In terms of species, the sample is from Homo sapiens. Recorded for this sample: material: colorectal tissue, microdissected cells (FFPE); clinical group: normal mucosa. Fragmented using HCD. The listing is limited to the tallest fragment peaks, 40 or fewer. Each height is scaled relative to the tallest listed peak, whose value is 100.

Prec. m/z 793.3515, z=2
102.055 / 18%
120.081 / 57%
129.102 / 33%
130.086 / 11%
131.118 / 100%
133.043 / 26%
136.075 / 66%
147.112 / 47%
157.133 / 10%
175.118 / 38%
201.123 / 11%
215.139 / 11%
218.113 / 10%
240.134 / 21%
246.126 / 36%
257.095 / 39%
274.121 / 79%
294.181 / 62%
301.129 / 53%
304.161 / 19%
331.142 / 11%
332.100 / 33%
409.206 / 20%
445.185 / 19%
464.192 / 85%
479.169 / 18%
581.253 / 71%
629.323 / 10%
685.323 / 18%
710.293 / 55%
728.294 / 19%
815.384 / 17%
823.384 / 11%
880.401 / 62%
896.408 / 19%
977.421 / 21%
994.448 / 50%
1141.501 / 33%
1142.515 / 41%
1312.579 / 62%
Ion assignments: [(147.112, "y1 +K"), (294.181, "y2 +F"), (409.206, "y3 +D"), (581.253, "y5 +GD"), (710.293, "y6 +E"), (823.384, "y7 +L"), (880.401, "y8 +G"), (994.448, "y9 +N"), (1141.501, "y10 +F"), (1312.579, "y12 +GN"), (274.121, "b2 +LC[+57.0215]"), (331.142, "b3 +G"), (445.185, "b4 +N"), (129.102, "y1-18"), (130.086, "y1-17"), (977.421, "y9-17"), (728.294, "y13-17^2"), (246.126, "a2"), (332.100, "C[+57.0215]GN internal"), (479.169, "C[+57.0215]GNF internal"), (102.055, "imm(E)"), (120.081, "imm(F)"), (133.043, "imm(C(cam))")]
Putative IDs:
  LC[+57.0215]GNFNGLEGDDFK, confident
Modified residues: carbamidomethylation on C2 | Elemental formula: C68H100N18O24S | Calculated monoisotopic mass: 1584.6879 Da | Cleavages seen: 11 of 13 | Taxon: Homo sapiens | Observed mass: 1584.688 Da | Residues whose order the peaks leave open: L1-C2, G10-D11